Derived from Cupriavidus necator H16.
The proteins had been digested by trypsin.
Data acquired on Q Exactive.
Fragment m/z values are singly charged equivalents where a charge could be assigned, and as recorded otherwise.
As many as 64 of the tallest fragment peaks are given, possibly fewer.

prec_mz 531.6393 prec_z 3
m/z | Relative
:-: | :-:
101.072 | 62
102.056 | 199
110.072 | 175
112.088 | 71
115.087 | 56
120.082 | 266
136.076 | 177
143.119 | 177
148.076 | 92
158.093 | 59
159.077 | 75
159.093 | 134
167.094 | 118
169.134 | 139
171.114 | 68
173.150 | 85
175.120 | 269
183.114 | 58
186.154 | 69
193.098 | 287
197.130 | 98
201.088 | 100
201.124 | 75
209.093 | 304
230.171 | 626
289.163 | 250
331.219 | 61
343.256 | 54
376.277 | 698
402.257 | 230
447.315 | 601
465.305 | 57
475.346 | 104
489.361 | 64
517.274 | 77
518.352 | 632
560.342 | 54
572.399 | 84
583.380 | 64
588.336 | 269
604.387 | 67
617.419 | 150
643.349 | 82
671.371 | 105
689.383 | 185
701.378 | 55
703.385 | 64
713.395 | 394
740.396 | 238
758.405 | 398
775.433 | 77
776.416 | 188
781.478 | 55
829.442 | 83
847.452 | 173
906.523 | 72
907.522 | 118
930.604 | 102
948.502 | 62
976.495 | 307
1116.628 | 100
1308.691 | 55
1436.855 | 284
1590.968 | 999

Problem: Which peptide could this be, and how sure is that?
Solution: (+229.16)-TAWTSAEVAAK(+229.16) (confidence 99%)

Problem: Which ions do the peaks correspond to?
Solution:
376.277: y1
447.315: y2
518.352: y3
617.419: y4
331.219: b1
402.257: b2
588.336: b3
689.383: b4
776.416: b5
847.452: b6
976.495: b7
671.371: b4-H2O
758.405: b5-H2O
829.442: b6-H2O
560.342: a3
948.502: a7
102.056: Imm-E
159.093: Imm-W
230.171: whole tag

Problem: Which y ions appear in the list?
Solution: y1, y2, y3 and y4.